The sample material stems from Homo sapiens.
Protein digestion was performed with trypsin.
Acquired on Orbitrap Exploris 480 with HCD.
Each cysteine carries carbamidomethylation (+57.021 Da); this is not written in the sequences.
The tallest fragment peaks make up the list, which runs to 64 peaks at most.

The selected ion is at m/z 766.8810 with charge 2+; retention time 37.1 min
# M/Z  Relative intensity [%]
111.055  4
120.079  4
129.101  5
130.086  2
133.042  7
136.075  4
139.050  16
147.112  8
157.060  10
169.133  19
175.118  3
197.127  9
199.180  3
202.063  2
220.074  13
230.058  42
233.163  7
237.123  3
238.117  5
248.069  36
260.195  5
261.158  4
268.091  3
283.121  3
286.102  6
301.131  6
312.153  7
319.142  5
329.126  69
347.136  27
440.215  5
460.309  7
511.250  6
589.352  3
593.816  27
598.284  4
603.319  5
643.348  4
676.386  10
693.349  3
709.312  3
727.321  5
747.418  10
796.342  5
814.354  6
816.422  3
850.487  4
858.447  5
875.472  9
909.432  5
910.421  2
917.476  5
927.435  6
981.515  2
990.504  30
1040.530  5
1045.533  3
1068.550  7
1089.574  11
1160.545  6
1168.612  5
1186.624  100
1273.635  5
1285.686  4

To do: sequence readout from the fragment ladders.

Precursor neutral mass is 1531.747 Da (m/z 766.8810, charge state 2+).

In the y series, reading runs from the C-terminus and begins at water plus a proton (19.018):
y1 147.112: +128.094 = K
y2 260.195: +113.083 = L/I
y4 460.309: +200.114 = perhaps L/I + S, or T + V (order unknown)
y5 589.352: +129.043 = E
y6 676.386: +87.034 = S
y7 747.418: +71.032 = A
y8 875.472: +128.054 = Q
y9 990.504: +115.032 = D
y10 1089.574: +99.070 = V
y11 1186.624: +97.050 = P
y12 1285.686: +99.062 = V
Final y -> MH+: 247.07 = perhaps C(+57.02) + S (order unknown)

b ladder, read from the N-terminal end, beginning with a proton (1.007):
b2 248.069: +247.062 = perhaps C(+57.02) + S (order unknown)
b3 347.136: +99.067 = V

Putting the steps together: <247.062>VPVDQASE<200.114>LK. This is not a full sequence. L = Leu or Ile.

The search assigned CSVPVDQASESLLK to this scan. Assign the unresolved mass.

Gap 247.062 -> C[Carbamidomethyl]S (247.063)
Gap 200.114 -> SL (200.116)
Peptide mass: 1531.755 Da (calculated).

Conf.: high
Assigned peaks:
y1-H2O+ 129.101
y1-NH3+ 130.086
a1+ 133.042
y1+ 147.112
int(VP-CO) 169.133
int(VP) 197.127
a2+ 220.074
b2-H2O+ 230.058
b2+ 248.069
y2+ 260.195
int(PVD) 312.153
a3+ 319.142
b3-H2O+ 329.126
b3+ 347.136
y4+ 460.309
int(PVDQA) 511.250
y5+ 589.352
y11++ 593.816
y12++ 643.348
y6+ 676.386
y7+ 747.418
y8-NH3+ 858.447
y8+ 875.472
y9+ 990.504
y10+ 1089.574
y11-H2O+ 1168.612
y11+ 1186.624
y12+ 1285.686